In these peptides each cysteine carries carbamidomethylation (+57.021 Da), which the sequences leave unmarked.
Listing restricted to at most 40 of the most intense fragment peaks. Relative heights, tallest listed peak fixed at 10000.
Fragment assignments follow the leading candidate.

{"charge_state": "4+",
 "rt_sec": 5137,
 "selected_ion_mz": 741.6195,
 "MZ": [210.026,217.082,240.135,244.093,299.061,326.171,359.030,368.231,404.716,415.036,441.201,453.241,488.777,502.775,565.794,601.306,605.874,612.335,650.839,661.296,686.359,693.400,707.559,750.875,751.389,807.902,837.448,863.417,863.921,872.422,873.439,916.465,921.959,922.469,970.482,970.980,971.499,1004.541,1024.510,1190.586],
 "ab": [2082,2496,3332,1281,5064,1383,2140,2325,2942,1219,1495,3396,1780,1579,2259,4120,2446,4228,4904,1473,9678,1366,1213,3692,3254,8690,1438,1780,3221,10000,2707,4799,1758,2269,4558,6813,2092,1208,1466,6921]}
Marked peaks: y9++ = 565.794, y10++ +A = 601.306, y11++ +V = 650.839, y12++ +A = 686.359, y13++ +E = 750.875, y14++ +N = 807.902, y15++ +E = 872.422, y16++ +V = 921.959, y17++ +P = 970.482, y21++ = 1190.586, y25+++ = 916.465, b2+ +SE = 217.082, y15-H2O++ = 863.417, y15-NH3++ = 863.921, internal PAA = 240.135, internal EN = 244.093, internal PEV = 326.171, internal PAAK = 368.231, internal PEVD = 441.201, y17++ iso1 = 970.980
Rank 1: SEPAAKPEVDPVENEAVAPEFTNRNPR (90%)
Intensity explained: 65%
Bonds covered: 11 of 26
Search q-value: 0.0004
Protein: Large ribosomal subunit protein uL18m (MRPL18, Q9H0U6)
Observed mass: 2962.449 Da
Peptide ends: one end was not made by the enzyme

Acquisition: The study covers Homo sapiens and Mus musculus. Protein cleavage by trypsin. The data come from Q Exactive.